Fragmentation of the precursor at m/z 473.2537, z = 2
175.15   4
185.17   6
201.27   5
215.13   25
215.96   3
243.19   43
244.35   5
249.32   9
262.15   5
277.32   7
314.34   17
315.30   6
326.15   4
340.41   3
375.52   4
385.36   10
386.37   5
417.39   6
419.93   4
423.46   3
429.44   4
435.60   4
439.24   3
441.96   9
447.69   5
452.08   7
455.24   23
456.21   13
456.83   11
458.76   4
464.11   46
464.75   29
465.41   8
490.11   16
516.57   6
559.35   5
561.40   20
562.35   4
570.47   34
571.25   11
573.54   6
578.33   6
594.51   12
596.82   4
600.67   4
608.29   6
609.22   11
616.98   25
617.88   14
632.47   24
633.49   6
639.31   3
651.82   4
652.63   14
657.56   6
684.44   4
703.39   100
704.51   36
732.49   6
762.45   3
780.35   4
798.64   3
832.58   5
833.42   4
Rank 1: IEAAADISR
Estimated confidence: high, 99%
Lower-ranked matches: none
Mods: none | Formula: C39H68N12O15 | Calculated monoisotopic mass: 944.4927 Da | Matched intensity: 49% | Backbone bonds with an ion: 7 of 8 | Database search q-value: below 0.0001 | Measured neutral mass: 944.493 Da | Residues whose order the peaks leave open: D6-I7
Fragment annotation: 703.39 y7 | 464.11 precursor-H2O(2+) | 243.19 b2 | 704.51 y7 13C | 215.13 a2 | 632.47 y6 | 561.40 y5 | 314.34 b3 | 490.11 y4 | 385.36 b4 | 633.49 y6 13C | 262.15 y2 | 832.58 y8 | 684.44 b7 | 175.15 y1 | 562.35 y5 13C

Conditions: Species listed for the study: Bathymodiolus thermophilus and Bathymodiolus azoricus. Digestion: trypsin. Expect fragment mass errors of up to 0.5 m/z.